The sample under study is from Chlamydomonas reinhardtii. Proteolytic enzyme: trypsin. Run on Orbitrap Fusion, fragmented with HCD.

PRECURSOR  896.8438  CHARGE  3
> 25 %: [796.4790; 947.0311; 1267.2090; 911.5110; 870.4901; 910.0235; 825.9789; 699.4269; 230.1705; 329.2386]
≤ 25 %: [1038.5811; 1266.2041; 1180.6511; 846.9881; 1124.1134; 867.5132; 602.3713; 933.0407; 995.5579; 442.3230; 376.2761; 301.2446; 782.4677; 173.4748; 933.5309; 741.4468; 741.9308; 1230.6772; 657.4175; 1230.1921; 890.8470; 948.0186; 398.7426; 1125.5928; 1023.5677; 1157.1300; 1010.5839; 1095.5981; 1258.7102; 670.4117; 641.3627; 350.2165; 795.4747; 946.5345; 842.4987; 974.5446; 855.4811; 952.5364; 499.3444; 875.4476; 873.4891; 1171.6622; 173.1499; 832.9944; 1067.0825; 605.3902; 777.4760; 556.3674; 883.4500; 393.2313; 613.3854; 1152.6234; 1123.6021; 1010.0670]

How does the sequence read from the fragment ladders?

The neutral mass of the precursor (m/z 896.8438, 3+) is 2687.510 Da.

The y ladder begins at 19.018 (water plus a proton) and is read from the C-terminus:
y1 376.2761: +357.2583 = K(+229.16)
y3 602.3713: +226.0952 = a gap consistent with E + P
y4 699.4269: +97.0556 = P
y5 796.4790: +97.0521 = P
y6 867.5132: +71.0342 = A
y8 1125.5928: +258.0796 = a mass that would fit E + E
Going from the last y ion to the whole peptide (MH+): 1562.92 = a stretch that the mass alone does not identify

Reading from the N-terminal end, the b series starts at a proton (1.007):
b1 329.2386: +328.2313 = V with the terminal +229.16
b2 442.3230: +113.0844 = L/I
b3 499.3444: +57.0214 = G
b4 556.3674: +57.0230 = G
b5 613.3854: +57.0180 = G
b6 670.4117: +57.0263 = G
b7 741.4468: +71.0351 = A
b8 870.4901: +129.0433 = E
b10 1038.5811: +168.0910 = a gap consistent with A + P

Between the cleavages of b 1038.5811 and y 1125.5928, by the precursor mass: 525.35 = a stretch that the mass alone does not identify

That gives (+229.16)-VLGGGGAE{168.0910}{525.35}{258.0796}APP{226.0952}K(+229.16); these steps do not settle the rest. Leu and Ile weigh the same, so both are written L.

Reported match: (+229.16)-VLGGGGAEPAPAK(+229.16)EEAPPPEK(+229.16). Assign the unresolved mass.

168.0910: PA, 168.090 by calculation
525.35: PAK(+229.16), 525.348 by calculation
258.0796: EE, 258.085 by calculation
226.0952: PE, 226.095 by calculation
The peptide's calculated mass is 2687.510 Da.

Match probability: 99%
Fragment matches:
376.28 → y1
602.37 → y3
699.43 → y4
350.22 → y4++
796.48 → y5
398.74 → y5++
867.51 → y6
1125.59 → y8
741.93 → y9++
825.98 → y11++
910.02 → y13++
974.54 → y14++
1010.07 → y15++
1067.08 → y17++
1095.60 → y18++
1124.11 → y19++
1180.65 → y20++
329.24 → b1
442.32 → b2
499.34 → b3
556.37 → b4
613.39 → b5
670.41 → b6
741.45 → b7
870.49 → b8
1038.58 → b10
782.47 → b13++
846.99 → b14++
911.51 → b15++
947.03 → b16++
995.56 → b17++
1157.13 → b20++
301.24 → a1
842.50 → a8
1010.58 → a10
890.85 → parent-H2O+++
855.48 → internal-PAK(+229.16)EEA
230.17 → intact tag